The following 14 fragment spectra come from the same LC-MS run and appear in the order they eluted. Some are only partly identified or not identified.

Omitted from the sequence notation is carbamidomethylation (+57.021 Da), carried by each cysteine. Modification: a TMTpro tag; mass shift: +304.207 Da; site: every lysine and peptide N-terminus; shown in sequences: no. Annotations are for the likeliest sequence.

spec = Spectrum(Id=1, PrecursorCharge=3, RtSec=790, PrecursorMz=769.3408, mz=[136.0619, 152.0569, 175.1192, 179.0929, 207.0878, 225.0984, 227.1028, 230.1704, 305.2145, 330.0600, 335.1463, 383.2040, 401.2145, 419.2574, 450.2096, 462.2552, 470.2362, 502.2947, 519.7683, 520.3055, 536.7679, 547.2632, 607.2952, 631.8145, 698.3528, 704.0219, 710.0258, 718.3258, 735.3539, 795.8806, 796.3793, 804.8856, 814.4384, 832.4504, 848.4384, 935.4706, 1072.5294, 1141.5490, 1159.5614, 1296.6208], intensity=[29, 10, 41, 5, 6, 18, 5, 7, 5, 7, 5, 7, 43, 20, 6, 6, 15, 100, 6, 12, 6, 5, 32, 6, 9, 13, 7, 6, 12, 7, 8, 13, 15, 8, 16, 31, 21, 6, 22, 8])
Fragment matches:
b2-H3PO4	502.2947
y3	401.2145
y1	175.1192
y5-H3PO4	607.2952
y8-H3PO4	935.4706
y10-H3PO4	1159.5614
y9-H3PO4	1072.5294
b1	419.2574
internal HS	225.0984
y7-H3PO4	848.4384
b5-H3PO4	814.4384
y4-H3PO4	470.2362
y14-H3PO4++	804.8856
y6-H3PO4	735.3539
y11-H3PO4	1296.6208
y3-H2O	383.2040
b7-H3PO4++	519.7683
y9-H3PO4++	536.7679
internal PSQH	450.2096
internal HS-H2O	207.0878
b9-H3PO4++	631.8145
internal PE	227.1028
intact tag	305.2145
Suggested sequence: NT[+79.9663]PSQHSHSIQHS[+79.9663]PER (confidence 0.55) or NTPS[+79.9663]QHSHSIQHS[+79.9663]PER (confidence 0.40)
Too few site-determining ions to place the modification firmly.

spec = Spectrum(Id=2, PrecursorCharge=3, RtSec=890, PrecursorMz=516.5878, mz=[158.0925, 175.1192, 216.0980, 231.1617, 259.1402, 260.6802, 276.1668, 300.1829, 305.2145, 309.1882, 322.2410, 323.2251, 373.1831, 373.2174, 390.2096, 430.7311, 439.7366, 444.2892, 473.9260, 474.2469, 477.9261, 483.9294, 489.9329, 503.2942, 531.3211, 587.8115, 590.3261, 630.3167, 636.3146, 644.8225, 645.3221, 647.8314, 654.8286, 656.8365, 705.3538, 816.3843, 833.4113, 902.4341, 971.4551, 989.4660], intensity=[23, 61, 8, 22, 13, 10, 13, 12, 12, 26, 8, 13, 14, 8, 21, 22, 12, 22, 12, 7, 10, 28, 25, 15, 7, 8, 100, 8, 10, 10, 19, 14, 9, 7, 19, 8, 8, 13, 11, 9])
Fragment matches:
y5	590.3261
y1	175.1192
parent-H3PO4+++	483.9294
b3-H3PO4++	309.1882
y1-NH3	158.0925
b5-H3PO4++	430.7311
b1++	231.1617
y3	390.2096
y6	705.3538
y4	503.2942
y3-NH3	373.1831
y2-NH3	259.1402
y2	276.1668
y8-H3PO4	902.4341
intact tag	305.2145
y9-H3PO4	989.4660
b8-H3PO4++	587.8115
y7-NH3	816.3843
b4-H3PO4++	373.2174
y7	833.4113
internal NT	216.0980
b6-H3PO4++	474.2469
b2-NH3	531.3211
Suggested sequence: RSS[+79.9663]QDSLNTR (confidence 0.95)

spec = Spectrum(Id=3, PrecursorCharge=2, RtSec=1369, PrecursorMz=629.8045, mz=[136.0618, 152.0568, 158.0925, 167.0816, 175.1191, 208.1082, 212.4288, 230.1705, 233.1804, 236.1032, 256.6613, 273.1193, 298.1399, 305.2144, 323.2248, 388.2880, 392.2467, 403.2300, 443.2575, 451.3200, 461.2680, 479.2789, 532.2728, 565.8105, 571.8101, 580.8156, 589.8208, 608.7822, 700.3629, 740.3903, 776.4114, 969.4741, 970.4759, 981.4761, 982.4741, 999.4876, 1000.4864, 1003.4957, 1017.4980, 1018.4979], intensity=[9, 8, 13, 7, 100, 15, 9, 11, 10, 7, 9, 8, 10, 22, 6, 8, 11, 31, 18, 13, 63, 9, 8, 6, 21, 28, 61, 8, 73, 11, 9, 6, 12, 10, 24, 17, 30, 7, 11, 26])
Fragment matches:
y1	175.1191
y6	700.3629
b2-H3PO4	461.2680
y3	403.2300
parent-H3PO4++	580.8156
intact tag	305.2144
y1-NH3	158.0925
b1	392.2467
internal PEA	298.1399
y2-NH3	273.1193
Suggested sequence: SS[+79.9663]PEAIDR (confidence 0.30) or SPS[+79.9663]EAIDR (confidence 0.30) or other (confidence 0.40)
The peaks leave doubt about the order of one residue pair.

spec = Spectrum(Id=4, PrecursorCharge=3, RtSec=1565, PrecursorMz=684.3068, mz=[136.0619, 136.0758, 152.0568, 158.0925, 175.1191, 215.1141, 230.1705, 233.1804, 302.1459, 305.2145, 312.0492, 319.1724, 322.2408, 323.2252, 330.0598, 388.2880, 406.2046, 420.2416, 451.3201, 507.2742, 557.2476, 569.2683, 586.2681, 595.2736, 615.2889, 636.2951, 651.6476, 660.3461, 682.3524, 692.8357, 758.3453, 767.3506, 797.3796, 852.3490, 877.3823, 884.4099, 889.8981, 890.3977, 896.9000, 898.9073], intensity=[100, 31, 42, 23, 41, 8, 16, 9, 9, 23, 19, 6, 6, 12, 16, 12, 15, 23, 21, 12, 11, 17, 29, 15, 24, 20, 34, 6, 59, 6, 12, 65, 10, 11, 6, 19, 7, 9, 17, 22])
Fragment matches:
y14-H3PO4++	767.3506
y6	682.3524
y1	175.1191
parent-H3PO4+++	651.6476
Imm-Y	136.0758
b1	420.2416
intact tag	305.2145
y1-NH3	158.0925
b9-H3PO4++	636.2951
y8	884.4099
y5	569.2683
y4	406.2046
b2	507.2742
y7	797.3796
y3-NH3	302.1459
y2-NH3	215.1141
b10-H3PO4++	692.8357
y3	319.1724
Suggested sequence: DSYS[+79.9663]SSRSDLYSSGR (confidence 0.40) or DSYSS[+79.9663]SRSDLYSSGR (confidence 0.35) or DSYSSS[+79.9663]RSDLYSSGR (confidence 0.20)
Too few site-determining ions to place the modification firmly.

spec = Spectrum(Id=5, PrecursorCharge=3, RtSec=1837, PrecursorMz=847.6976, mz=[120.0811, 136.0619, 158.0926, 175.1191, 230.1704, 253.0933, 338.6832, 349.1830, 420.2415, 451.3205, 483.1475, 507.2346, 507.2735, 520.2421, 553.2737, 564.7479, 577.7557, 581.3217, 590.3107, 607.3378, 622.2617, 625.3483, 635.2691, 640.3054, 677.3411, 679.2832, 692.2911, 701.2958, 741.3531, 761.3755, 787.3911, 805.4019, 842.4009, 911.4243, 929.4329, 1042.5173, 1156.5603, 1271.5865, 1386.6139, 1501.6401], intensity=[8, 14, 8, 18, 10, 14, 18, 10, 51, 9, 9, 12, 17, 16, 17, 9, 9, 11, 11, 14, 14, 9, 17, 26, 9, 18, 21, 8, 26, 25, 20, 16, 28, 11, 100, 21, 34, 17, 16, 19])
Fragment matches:
y9	929.4329
b1	420.2415
y11	1156.5603
y8	842.4009
y7	741.3531
y6	640.3054
y10	1042.5173
y14	1501.6401
y1	175.1191
b2	507.2735
y5	553.2737
y12	1271.5865
y13	1386.6139
b5-H3PO4	805.4019
internal HD	253.0933
y9-H2O	911.4243
b3-H2O	590.3107
y3	349.1830
internal HDDD	483.1475
b4-H3PO4	677.3411
b10-H3PO4++	701.2958
y1-NH3	158.0926
Imm-F	120.0811
Suggested sequence: DSTS[+79.9663]QHDDDNISTTSGFSSR (confidence 0.65) or DST[+79.9663]SQHDDDNISTTSGFSSR (confidence 0.30)
Too few site-determining ions to place the modification firmly.

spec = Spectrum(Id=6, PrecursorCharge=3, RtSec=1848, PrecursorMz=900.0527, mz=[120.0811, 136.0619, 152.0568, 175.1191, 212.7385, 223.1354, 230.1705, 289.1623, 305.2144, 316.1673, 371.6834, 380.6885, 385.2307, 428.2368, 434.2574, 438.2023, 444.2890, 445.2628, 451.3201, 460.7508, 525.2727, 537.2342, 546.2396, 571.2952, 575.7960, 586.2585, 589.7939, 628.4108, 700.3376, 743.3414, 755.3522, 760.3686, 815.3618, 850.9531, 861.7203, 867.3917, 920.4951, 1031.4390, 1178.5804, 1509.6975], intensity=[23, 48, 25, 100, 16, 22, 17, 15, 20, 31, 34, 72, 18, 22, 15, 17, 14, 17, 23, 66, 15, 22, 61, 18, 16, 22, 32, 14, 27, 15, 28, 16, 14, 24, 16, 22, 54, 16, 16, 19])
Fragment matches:
y1	175.1191
y7++	380.6885
b5++	460.7508
y10++	546.2396
b5	920.4951
y7-H2O++	371.6834
b7++	589.7939
y6++	316.1673
b10-H3PO4++	755.3522
Imm-F	120.0811
y10-H2O++	537.2342
parent-H3PO4+++	867.3917
y4-NH3	428.2368
y4++	223.1354
intact tag	305.2144
b10-H3PO4	1509.6975
y4	445.2628
y8++	438.2023
b7	1178.5804
y7	760.3686
y7-NH3	743.3414
b6++	525.2727
b3-NH3	628.4108
Suggested sequence: RIACDEEFS[+79.9663]DSEDEGEGGRR (confidence 0.85) or other (confidence 0.15)

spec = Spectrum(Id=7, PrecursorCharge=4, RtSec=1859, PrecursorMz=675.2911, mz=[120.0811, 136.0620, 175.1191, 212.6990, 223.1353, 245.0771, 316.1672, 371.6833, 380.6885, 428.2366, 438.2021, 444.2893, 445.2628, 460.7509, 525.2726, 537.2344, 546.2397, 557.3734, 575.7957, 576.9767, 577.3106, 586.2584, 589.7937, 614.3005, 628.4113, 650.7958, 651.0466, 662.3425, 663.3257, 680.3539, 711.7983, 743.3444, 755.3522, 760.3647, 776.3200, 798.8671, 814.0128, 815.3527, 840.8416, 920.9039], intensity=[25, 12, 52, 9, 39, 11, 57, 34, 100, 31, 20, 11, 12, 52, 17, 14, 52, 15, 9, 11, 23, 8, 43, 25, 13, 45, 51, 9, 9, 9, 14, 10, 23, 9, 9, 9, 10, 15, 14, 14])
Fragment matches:
y7++	380.6885
y6++	316.1672
b5++	460.7509
y10++	546.2397
y1	175.1191
parent-H3PO4++++ 13C	651.0466
parent-H3PO4++++	650.7958
b7++	589.7937
y4++	223.1353
y7-H2O++	371.6833
y4-NH3	428.2366
Imm-F	120.0811
y6-NH3	614.3005
b10-H3PO4++	755.3522
y8++	438.2021
b6++	525.2726
b2-NH3	557.3734
y13-H3PO4++	711.7983
b13-H3PO4++	920.9039
y15-H3PO4++	840.8416
y10-H2O++	537.2344
b3-NH3	628.4113
y4	445.2628
internal DE	245.0771
y7-NH3	743.3444
y14-H3PO4++	776.3200
b11-H3PO4++	798.8671
b8++	663.3257
y7	760.3647
Suggested sequence: RIACDEEFS[+79.9663]DSEDEGEGGRR (confidence 0.75) or RIACDEEFSDS[+79.9663]EDEGEGGRR (confidence 0.20)
Too few site-determining ions to place the modification firmly.

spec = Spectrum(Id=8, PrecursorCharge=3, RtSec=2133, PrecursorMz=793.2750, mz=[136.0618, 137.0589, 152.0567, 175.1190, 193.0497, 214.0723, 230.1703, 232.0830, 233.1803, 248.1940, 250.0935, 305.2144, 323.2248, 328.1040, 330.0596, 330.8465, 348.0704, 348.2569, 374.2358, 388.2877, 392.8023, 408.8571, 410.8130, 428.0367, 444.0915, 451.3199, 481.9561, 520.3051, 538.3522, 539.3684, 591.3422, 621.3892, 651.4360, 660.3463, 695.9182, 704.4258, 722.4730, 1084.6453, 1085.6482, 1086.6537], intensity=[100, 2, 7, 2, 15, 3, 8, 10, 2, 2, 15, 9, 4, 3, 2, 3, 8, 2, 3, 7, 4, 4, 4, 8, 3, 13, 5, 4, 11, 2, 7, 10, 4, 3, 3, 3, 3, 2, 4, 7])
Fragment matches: nothing assigned
Suggested sequence: unidentified

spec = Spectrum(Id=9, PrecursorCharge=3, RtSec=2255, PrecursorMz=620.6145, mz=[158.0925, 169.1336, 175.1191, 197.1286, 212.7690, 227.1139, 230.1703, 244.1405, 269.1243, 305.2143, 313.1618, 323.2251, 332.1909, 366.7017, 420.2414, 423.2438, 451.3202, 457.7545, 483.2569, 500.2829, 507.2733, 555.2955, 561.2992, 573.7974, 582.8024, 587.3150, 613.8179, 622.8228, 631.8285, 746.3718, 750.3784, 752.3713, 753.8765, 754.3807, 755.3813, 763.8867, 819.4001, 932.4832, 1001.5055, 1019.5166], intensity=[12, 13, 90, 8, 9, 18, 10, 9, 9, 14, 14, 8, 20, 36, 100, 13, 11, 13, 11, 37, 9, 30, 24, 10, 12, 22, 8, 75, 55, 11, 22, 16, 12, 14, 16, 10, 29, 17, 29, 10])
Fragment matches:
b1	420.2414
y1	175.1191
y4	500.2829
b4-H3PO4++	366.7017
y7-H3PO4	819.4001
y6	750.3784
y5	587.3150
b3++	332.1909
y8-H3PO4	932.4832
intact tag	305.2143
b5-H3PO4++	423.2438
internal PV-CO	169.1336
y1-NH3	158.0925
y4-NH3	483.2569
internal SR	244.1405
b2	507.2733
internal PV	197.1286
Suggested sequence: DSRS[+79.9663]LS[+79.9663]YSPVER (confidence 0.98)

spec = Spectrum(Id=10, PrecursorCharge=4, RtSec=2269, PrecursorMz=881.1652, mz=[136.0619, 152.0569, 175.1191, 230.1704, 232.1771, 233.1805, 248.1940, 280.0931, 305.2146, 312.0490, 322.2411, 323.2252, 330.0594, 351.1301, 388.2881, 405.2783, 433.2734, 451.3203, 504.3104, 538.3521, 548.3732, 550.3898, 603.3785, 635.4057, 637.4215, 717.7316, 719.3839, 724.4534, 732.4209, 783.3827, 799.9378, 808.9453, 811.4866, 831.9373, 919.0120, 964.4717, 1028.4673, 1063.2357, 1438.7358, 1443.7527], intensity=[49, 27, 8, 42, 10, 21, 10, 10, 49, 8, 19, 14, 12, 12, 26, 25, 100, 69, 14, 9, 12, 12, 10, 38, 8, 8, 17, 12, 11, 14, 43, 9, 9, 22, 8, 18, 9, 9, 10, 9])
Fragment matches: nothing assigned
Suggested sequence: no reliable match

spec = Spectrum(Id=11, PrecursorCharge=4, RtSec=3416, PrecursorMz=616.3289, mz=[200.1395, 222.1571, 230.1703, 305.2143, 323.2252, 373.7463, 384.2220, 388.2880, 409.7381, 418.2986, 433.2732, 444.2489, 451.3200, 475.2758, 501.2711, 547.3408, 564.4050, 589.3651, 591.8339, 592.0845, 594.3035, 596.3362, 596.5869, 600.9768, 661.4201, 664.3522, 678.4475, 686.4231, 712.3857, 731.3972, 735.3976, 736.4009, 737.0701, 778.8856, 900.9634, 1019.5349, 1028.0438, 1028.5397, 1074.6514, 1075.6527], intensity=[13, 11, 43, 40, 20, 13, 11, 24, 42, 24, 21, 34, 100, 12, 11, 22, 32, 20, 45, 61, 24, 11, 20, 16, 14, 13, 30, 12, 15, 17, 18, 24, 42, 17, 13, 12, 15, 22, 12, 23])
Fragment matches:
y1	451.3200
parent-H3PO4++++ 13C	592.0845
parent-H3PO4++++	591.8339
b4++	409.7381
intact tag	305.2143
b5-H3PO4++	444.2489
y2	564.4050
y3	678.4475
b8-H3PO4++	594.3035
b1	418.2986
b2	547.3408
y7++	589.3651
y3-NH3	661.4201
b13-H3PO4++	900.9634
b6-H3PO4++	501.2711
Suggested sequence: LERDS[+79.9663]NADRETINLK (confidence 0.99)

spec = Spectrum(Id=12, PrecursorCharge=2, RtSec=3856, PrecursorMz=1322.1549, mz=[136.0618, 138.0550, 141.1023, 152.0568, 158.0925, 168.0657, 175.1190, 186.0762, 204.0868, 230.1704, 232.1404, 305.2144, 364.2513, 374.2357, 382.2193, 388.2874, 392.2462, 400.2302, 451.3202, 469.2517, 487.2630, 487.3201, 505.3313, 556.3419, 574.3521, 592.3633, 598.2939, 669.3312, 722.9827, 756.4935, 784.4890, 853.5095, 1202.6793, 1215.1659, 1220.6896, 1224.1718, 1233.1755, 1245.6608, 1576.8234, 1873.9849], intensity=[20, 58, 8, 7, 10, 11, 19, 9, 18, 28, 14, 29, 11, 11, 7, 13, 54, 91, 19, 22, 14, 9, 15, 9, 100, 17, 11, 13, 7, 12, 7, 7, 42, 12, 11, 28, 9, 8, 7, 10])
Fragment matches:
b3-H3PO4	574.3521
y4	400.2302
b1	392.2462
y9-H3PO4	1202.6793
intact tag	305.2144
y5-H3PO4	469.2517
y1	175.1190
b2	505.3313
y2	232.1404
y7-H3PO4	669.3312
y6-H3PO4	598.2939
a1	364.2513
y1-NH3	158.0925
y16-H3PO4	1873.9849
b2-H2O	487.3201
b10-H3PO4	1245.6608
y13-H3PO4	1576.8234
y4-H2O	382.2193
b5-H3PO4	784.4890
Suggested sequence: SLS[+79.9663]PLSGTTDTKAES[+79.9663]PAGR (confidence 0.90) or SLSPLS[+79.9663]GTTDTKAES[+79.9663]PAGR (confidence 0.05)
Too few site-determining ions to place the modification firmly.

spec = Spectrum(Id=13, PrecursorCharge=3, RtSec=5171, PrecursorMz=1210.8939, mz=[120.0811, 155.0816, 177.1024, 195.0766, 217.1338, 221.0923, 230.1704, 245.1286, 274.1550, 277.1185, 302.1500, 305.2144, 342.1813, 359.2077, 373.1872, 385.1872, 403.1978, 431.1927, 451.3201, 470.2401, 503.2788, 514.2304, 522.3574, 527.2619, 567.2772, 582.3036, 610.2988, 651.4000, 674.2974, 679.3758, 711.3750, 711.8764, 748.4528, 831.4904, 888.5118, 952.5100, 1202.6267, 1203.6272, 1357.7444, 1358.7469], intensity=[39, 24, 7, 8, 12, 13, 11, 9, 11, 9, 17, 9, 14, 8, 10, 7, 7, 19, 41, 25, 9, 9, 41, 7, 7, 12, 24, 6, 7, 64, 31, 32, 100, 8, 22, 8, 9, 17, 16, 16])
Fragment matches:
y4	748.4528
y10-CH4SO++	679.3758
y1	451.3201
y2	522.3574
Imm-F	120.0811
y10++ 13C	711.8764
y10++	711.3750
internal PPFQ	470.2401
y6-CH4SO	888.5118
internal PGFE	431.1927
internal PGF	302.1500
y10-CH4SO 13C	1358.7469
y10-CH4SO	1357.7444
internal PPF	342.1813
internal PFQ	373.1872
b2-CH4SO	503.2788
intact tag	305.2144
y5-CH4SO	831.4904
y6	952.5100
internal PPFQG	527.2619
internal PPFQGM[+15.9949]	674.2974
b2	567.2772
y3	651.4000
Suggested sequence: M[+15.9949]DSS[+79.9663]NTQGIENPGFETTPPFQGM[+15.9949]PEAK (confidence 0.35) or M[+15.9949]DS[+79.9663]SNTQGIENPGFETTPPFQGM[+15.9949]PEAK (confidence 0.25) or M[+15.9949]DSSNT[+79.9663]QGIENPGFETTPPFQGM[+15.9949]PEAK (confidence 0.15) or M[+15.9949]DSSNTQGIENPGFETT[+79.9663]PPFQGM[+15.9949]PEAK (confidence 0.10) or other (confidence 0.15)
Too few site-determining ions to place the modification firmly.

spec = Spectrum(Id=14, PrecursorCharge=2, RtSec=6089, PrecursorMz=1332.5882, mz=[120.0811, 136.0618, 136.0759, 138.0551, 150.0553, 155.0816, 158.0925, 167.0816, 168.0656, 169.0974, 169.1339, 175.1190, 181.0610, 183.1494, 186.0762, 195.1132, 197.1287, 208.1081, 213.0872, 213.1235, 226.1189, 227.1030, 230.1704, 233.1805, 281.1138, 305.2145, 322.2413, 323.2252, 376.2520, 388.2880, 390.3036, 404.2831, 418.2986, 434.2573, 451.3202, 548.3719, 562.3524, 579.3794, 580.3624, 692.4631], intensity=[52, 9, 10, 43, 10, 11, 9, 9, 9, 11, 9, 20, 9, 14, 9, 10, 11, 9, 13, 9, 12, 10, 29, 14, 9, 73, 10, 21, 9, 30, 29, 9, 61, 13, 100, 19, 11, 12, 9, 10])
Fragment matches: nothing assigned
Suggested sequence: not identified

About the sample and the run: This one is from Mus musculus. Proteins were digested with trypsin. Peptides were fragmented with HCD and the spectra were recorded on Q Exactive HF.